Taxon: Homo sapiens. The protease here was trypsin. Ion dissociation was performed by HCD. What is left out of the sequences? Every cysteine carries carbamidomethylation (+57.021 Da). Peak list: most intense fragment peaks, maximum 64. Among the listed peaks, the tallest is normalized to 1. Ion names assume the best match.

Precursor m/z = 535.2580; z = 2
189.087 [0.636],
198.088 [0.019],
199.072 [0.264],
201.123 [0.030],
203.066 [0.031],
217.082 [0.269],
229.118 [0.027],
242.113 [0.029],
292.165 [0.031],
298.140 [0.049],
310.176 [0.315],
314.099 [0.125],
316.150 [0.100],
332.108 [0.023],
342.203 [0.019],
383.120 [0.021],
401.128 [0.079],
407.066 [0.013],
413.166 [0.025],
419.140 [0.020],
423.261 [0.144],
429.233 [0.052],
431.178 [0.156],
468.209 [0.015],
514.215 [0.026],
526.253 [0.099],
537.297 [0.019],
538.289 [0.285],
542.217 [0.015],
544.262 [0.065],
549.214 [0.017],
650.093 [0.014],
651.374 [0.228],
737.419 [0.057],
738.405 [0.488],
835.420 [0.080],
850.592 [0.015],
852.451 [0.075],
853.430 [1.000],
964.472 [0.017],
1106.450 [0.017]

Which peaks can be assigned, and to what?
310.176 → y2
423.261 → y3
538.289 → y4
651.374 → y5
738.405 → y6
853.430 → y7
217.082 → b2
332.108 → b3
419.140 → b4
292.165 → y2-18
835.420 → y7-18
199.072 → b2-18
314.099 → b3-18
401.128 → b4-18
514.215 → b5-18
189.087 → a2
526.253 → prec-18^2
201.123 → internal SI
203.066 → internal DS
229.118 → internal IN[Deamidated]
298.140 → internal DSI-18
316.150 → internal DSI
342.203 → internal IN[Deamidated]L
429.233 → internal SIN[Deamidated]L
431.178 → internal DSIN[Deamidated]

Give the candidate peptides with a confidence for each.
1) DTDSIN[Deamidated]LYK 0.99

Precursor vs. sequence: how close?
Computed m/z 535.2560, giving +3.7 ppm error.

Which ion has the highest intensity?
At m/z 853.430: y7, corresponding to the last 7 residues (DSINLYK), charge 1+.

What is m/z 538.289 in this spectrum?
The peak at m/z 538.289 comes from y4, that is, the last 4 residues (NLYK), charge 1+.

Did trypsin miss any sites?
Zero missed sites.